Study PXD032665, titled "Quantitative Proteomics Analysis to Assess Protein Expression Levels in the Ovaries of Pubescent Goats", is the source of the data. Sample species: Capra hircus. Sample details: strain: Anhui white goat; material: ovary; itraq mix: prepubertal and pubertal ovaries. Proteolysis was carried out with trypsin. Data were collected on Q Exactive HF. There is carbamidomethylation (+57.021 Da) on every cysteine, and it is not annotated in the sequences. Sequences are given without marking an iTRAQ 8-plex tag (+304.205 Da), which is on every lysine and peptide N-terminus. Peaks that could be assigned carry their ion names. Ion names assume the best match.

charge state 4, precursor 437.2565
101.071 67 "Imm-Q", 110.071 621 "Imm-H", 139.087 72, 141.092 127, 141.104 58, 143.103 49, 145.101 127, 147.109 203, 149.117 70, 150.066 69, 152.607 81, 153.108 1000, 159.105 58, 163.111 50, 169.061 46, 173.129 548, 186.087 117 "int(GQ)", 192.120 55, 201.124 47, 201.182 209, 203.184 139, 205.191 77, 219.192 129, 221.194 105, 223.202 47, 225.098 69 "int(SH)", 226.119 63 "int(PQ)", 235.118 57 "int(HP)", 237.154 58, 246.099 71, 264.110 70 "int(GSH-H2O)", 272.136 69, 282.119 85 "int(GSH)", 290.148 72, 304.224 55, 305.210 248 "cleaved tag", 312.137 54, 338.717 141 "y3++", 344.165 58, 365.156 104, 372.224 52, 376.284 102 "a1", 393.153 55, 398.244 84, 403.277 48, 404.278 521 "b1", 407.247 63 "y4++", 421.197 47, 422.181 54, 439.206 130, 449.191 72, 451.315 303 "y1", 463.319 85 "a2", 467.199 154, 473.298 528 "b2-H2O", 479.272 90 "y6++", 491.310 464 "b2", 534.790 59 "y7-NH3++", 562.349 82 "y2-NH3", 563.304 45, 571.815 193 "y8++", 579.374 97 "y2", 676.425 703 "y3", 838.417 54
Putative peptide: VSIGQGSHPQK
Posterior probability: 0.99
Calculated mass: 1745.0045 Da | Matched intensity: 51% | Backbone bonds with an ion: 8 of 10 | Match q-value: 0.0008 | Precursor neutral mass: 1744.997 Da